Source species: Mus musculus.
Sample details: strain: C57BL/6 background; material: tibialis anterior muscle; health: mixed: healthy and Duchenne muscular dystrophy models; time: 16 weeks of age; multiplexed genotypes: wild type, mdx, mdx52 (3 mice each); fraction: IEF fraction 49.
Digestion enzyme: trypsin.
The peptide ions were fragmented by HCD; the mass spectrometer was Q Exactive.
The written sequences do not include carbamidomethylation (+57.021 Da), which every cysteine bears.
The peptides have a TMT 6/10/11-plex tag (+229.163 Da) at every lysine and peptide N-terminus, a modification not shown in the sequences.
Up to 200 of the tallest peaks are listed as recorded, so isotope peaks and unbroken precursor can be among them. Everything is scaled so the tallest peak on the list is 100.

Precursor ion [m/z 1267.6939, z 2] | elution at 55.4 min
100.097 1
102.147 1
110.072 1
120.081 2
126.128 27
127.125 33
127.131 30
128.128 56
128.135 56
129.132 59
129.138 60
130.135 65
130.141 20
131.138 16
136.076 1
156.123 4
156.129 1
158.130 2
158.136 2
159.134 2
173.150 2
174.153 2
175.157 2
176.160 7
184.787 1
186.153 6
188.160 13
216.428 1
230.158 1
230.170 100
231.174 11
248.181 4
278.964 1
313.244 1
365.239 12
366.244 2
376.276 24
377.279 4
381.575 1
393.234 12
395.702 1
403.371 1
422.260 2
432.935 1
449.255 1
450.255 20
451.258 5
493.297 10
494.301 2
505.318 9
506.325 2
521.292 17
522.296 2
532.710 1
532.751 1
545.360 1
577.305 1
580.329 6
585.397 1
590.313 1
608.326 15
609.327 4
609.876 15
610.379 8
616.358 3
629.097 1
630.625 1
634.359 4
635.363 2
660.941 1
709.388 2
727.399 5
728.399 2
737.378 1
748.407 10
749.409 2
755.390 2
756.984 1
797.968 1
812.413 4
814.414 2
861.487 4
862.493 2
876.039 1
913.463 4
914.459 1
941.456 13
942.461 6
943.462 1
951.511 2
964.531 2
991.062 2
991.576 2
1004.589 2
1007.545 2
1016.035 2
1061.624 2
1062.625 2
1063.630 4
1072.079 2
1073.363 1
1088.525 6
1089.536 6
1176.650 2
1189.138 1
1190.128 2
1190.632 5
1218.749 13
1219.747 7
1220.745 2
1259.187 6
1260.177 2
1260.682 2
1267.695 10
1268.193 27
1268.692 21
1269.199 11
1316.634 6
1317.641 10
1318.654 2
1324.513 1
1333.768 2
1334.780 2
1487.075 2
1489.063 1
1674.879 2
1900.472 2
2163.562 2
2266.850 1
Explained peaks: y1 +K 376.28; y2 +E 505.32; y3 +E 634.36; y4 +N 748.41; y5 +L 861.49; y6 +K 1218.75; y7 +D 1333.77; y13++ 1007.55; b1 +Y 393.23; b2 +G 450.26; b3 +A 521.29; b4 +S 608.33; b5 +F 755.39; b6 +G 812.41; b7 +E 941.46; b8 +F 1088.53; b10 +ID 1316.63; b4-H2O 590.31; b5-H2O 737.38; a1 365.24; a2 422.26; a3 493.30; a4 580.33; a5 727.40; a7 913.46; precursor-NH3++ 1259.19; precursor++ 1267.70; F immonium 120.08; Y immonium 136.08; tag ion 230.17; reporter 126.13; reporter 127.13; reporter 127.13; reporter 128.13; reporter 128.14; reporter 129.13; reporter 129.14; reporter 130.14; reporter 130.14; reporter 131.14; tag ion isotope 231.17; a1 isotope 366.24; y1 isotope 377.28; b2 isotope 451.26; a3 isotope 494.30; y2 isotope 506.33; b3 isotope 522.30; b4 isotope 609.33; y3 isotope 635.36; a5 isotope 728.40; y4 isotope 749.41; y5 isotope 862.49; a7 isotope 914.46; b7 isotope 942.46; b7 2nd isotope 943.46; b8 isotope 1089.54; y6 isotope 1219.75; y6 2nd isotope 1220.75; precursor++ isotope 1268.19; precursor++ 2nd isotope 1268.69; precursor++ 3rd isotope 1269.20; b10 isotope 1317.64; b10 2nd isotope 1318.65; y7 isotope 1334.78
Peptide matches:
1. YGASFGEFIDKLNEEK: 0.99
Modifications: only the fixed ones | Molecular formula: C108[13C]12H183N22[15N]3O34 | Cleavages seen: 15 of 15 | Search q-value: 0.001 | Neutral mass: 2533.373 Da